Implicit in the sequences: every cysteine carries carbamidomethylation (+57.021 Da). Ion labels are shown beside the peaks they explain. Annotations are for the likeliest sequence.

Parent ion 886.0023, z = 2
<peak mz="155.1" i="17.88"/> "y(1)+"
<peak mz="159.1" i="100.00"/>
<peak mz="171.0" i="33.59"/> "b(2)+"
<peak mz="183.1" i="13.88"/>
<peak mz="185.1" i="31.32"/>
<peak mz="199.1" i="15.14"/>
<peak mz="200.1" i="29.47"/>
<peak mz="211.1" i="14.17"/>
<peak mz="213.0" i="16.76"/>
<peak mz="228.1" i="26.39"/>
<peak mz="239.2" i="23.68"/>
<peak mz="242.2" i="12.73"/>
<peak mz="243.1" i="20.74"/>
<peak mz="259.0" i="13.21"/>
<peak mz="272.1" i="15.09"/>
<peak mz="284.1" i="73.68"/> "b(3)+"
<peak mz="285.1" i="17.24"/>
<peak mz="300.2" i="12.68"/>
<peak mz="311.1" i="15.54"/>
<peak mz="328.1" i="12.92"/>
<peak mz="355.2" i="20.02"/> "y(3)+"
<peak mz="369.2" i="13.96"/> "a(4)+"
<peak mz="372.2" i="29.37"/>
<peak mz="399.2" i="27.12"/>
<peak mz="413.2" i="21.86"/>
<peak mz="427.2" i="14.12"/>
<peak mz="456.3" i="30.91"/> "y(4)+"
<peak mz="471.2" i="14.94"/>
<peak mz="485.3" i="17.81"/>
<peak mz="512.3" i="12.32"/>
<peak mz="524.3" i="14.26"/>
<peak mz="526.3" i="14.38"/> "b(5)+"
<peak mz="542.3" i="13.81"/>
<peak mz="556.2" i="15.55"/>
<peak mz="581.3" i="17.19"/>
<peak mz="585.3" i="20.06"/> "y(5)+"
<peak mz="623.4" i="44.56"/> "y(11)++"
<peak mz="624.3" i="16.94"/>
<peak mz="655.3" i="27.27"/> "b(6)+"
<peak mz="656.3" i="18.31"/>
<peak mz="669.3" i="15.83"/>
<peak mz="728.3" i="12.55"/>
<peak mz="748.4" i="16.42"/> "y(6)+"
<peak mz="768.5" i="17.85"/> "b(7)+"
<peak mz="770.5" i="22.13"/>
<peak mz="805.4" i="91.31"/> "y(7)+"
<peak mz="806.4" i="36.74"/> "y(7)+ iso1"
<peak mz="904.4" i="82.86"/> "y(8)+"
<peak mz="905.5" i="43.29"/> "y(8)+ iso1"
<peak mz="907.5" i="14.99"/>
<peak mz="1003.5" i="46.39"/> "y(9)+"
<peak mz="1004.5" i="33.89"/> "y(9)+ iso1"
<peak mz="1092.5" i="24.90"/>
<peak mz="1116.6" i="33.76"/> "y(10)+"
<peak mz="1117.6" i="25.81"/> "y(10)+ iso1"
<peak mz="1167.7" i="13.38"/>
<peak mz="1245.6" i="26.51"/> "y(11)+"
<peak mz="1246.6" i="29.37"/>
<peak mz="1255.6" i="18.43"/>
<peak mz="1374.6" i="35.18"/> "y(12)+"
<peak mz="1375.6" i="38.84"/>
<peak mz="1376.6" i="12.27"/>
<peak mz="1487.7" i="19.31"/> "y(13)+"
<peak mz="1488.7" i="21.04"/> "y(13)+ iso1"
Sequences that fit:
  VAIIEELVVGYETSLK(+8)	near certain
Modifications: a heavy SILAC label on K16
Chemical formula: C75[13C]6H135N15[15N]2O26
Mass error: -0.3 ppm
Cleavages seen: 13 of 15
Protein: N-alpha-acetyltransferase 15, NatA auxiliary subunit (NAA15, Q9BXJ9)
Order taken from the database: V1-A2, S14-L15

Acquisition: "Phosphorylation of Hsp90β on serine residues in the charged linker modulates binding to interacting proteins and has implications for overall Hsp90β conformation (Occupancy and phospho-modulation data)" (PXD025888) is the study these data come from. Sampled organism(s): Homo sapiens. Run on Orbitrap Fusion. Fragment m/z values are accurate only to about 0.5.